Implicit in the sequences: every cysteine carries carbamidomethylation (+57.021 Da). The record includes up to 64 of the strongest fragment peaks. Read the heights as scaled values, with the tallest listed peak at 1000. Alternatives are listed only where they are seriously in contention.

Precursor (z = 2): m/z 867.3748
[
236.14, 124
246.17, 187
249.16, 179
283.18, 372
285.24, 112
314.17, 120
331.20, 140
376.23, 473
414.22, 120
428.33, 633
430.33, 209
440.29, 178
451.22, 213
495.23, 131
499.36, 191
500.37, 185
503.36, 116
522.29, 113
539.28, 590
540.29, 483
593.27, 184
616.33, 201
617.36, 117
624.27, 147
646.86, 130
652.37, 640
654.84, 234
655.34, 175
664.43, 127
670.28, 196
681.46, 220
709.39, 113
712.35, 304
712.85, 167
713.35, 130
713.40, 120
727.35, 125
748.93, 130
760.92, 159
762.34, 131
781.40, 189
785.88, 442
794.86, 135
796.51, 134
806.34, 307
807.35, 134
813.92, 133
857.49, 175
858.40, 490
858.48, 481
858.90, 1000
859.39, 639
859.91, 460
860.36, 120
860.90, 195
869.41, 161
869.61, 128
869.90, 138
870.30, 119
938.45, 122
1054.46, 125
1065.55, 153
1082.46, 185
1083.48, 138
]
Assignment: YFDNEHFELYNDK
Conf.: 99%
PTMs: none
Formula: C80H104N18O26
Calculated monoisotopic mass: 1732.7369 Da
Precursor mass error: -1.1 ppm
Bonds covered: 9 of 12
Protein: Vacuolar transporter chaperone complex subunit 2 (VTC2, P43585)
Protein positions: 282-294
Neutral mass: 1732.735 Da
Order not fixed by the main ion series: N4-E5, N11-K13
Peak annotations:
mz,ion
283.18,a2
376.23,y3
522.29,y4-NH3 or b4-H2O
539.28,y4
652.37,y5
654.84,y10^2+
712.35,y11^2+
781.40,y6
785.88,y12^2+
806.34,b6
807.35,b6 isotope
858.40,parent-H2O^2+
1054.46,a8
1065.55,y8
1082.46,b8
1083.48,b8 isotope

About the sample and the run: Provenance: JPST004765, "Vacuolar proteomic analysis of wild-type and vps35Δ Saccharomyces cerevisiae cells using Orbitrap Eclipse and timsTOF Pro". The biological source of the sample is Saccharomyces cerevisiae. Conditions of this sample: strain: BY4741; material: isolated vacuoles; genotype: vps35 deletion; time: stationary phase. Digest: trypsin. Low-resolution MS/MS; allow 0.5 m/z on fragment masses.